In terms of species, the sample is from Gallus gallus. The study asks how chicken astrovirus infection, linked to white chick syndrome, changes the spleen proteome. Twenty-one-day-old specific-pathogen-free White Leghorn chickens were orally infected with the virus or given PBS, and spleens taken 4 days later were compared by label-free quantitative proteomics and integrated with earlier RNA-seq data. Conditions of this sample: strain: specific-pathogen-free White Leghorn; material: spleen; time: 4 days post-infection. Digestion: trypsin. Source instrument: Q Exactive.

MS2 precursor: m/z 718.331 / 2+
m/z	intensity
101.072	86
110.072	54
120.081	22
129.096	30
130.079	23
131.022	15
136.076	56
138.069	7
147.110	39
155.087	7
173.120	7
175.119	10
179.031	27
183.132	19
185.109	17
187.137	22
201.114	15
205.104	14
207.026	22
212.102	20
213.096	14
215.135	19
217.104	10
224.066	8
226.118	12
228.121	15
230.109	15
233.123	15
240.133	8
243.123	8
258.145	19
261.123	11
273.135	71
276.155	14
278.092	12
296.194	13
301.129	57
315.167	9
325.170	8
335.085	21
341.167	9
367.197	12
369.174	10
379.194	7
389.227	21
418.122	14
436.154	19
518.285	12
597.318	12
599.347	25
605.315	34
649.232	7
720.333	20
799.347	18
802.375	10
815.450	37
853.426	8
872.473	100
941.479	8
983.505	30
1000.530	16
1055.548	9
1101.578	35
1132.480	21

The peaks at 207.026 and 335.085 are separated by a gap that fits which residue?
The gap comes to 128.059. The residue that fits is glutamine (Q), residue mass 128.059.

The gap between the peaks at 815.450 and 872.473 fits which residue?
The separation is 57.023, consistent with glycine (G) at residue mass 57.021.

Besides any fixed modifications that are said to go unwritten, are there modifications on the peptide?
Yes. To be listed: methylthio (MMTS) blocking on C2.

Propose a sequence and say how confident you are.
1) GC(mmts)QTQGPLSELEK (0.99)

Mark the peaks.
imm. Q 101.072
y1 147.110
a2 179.031
b2 207.026
y2-18 258.145
y2 276.155
b3 335.085
b4-18 418.122
y4 518.285
y5 605.315
y7 815.450
y8 872.473
y9-17 983.505
y9 1000.530
y10 1101.578